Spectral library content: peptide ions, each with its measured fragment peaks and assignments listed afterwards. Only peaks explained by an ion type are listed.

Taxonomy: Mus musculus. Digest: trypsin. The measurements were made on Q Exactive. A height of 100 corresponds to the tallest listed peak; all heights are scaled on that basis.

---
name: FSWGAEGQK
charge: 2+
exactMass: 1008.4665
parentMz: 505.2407
masses: [102.056,120.081,129.066,129.102,130.087,147.113,159.092,207.113,235.108,246.124,274.119,332.192,379.677,388.191,461.234,532.273,589.295,775.374,862.405]
heights: [2,100,2,11,5,8,41,31,14,4,4,10,18,3,6,5,31,25,16]
ann: ["immonium E","immonium F","int. GA","y_1-H2O","y_1-NH3","y_1","immonium W","a_2","b_2","int. SW-CO","int. SW","y_3","y_7-NH3++","y_7++","y_4","y_5","y_6","y_7","y_8"]
Reliability: 0.99

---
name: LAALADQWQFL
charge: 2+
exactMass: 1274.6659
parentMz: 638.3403
masses: [101.071,120.081,132.102,157.134,159.092,185.129,244.092,256.165,261.159,279.170,315.142,327.203,555.317,683.367,869.440,997.504]
heights: [9,100,15,11,36,25,6,27,2,36,7,5,3,8,6,3]
ann: ["immonium Q","immonium F","y_1","a_2","immonium W","b_2","int. DQ","b_3","y_2-H2O","y_2","int. QW","int. AALA","b_6","b_7","b_8","b_9"]
Reliability: 0.98

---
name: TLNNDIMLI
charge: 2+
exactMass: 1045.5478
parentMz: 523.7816
masses: [104.053,132.102,187.144,215.139,229.094,245.186,344.120,376.225,426.199,443.221,457.204,474.204,540.241,558.251,643.339,671.340,785.351,802.372]
heights: [59,100,27,12,12,49,24,2,2,2,22,2,14,37,6,18,12,8]
ann: ["immonium M","y_1","a_2","b_2","int. NN","y_2","int. NND","y_3","b_4-NH3","b_4","int. LNND","int. NDIM","b_5-H2O","b_5","a_6","b_6","b_7-NH3","b_7"]
Reliability: 0.85
Also possible: TLNNDIMLL (confidence 0.15)